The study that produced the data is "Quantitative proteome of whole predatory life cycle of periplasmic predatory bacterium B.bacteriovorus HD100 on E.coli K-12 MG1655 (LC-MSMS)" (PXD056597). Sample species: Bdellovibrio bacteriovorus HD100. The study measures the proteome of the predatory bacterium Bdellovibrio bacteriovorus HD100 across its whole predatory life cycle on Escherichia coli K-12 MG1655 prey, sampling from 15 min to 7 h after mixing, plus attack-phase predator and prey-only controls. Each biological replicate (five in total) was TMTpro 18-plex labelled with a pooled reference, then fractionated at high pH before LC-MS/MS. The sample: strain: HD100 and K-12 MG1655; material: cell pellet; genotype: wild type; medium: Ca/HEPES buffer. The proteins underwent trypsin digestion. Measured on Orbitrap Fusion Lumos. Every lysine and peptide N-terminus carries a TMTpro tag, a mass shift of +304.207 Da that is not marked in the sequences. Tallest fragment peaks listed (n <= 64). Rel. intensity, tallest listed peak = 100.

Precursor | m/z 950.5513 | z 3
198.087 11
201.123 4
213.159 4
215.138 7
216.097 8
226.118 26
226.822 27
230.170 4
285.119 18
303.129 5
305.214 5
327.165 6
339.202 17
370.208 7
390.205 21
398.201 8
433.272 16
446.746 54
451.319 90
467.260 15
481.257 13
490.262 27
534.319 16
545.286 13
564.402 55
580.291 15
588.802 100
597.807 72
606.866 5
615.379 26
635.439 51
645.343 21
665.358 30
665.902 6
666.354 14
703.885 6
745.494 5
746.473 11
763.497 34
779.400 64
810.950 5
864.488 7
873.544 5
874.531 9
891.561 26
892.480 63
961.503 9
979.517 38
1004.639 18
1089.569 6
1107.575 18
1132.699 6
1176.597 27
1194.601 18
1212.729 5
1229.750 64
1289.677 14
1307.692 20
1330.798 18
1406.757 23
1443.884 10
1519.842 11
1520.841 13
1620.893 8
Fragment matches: 451.319 = y_1 +K, 564.402 = y_2 +I, 635.439 = y_3 +A, 763.497 = y_4 +Q, 891.561 = y_5 +Q, 1004.639 = y_6 +L, 1132.699 = y_7 +Q, 1229.750 = y_8 +P, 615.379 = y_8^2, 1330.798 = y_9 +T, 665.902 = y_9^2, 1443.884 = y_10 +I, 433.272 = b_1 +Q, 534.319 = b_2 +T, 665.358 = b_3 +M, 779.400 = b_4 +N, 892.480 = b_5 +L, 979.517 = b_6 +S, 1107.575 = b_7 +Q, 1194.601 = b_8 +S, 1307.692 = b_9 +L, 1406.757 = b_10 +V, 1519.842 = b_11 +I, 1620.893 = b_12 +T, 746.473 = y_4-NH3, 874.531 = y_5-NH3, 1212.729 = y_8-NH3, 606.866 = y_8-NH3^2, 961.503 = b_6-H2O, 1089.569 = b_7-H2O, 1176.597 = b_8-H2O, 1289.677 = b_9-H2O, 864.488 = a_5, 198.087 = internal SQ-H2O, 201.123 = internal LS, 213.159 = internal LV, 215.138 = internal IT, 216.097 = internal SQ, 226.118 = internal PQ, 285.119 = internal SQS-H2O, 303.129 = internal SQS, 327.165 = internal TPQ, 339.202 = internal PQL, 370.208 = internal QLQ, 467.260 = internal PQLQ, 666.354 = internal PQLQQA, 305.214 = cleaved tag, 1520.841 = b_11 iso1
Interpretation: QTMNLSQSLVITPQLQQAIK, near certain
Monoisotopic mass: 2848.6341 Da | Matched intensity: 71% | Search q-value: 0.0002 | Protein match: RNA polymerase sigma-54 factor (rpoN, Q6MPK9) | Location: 5-24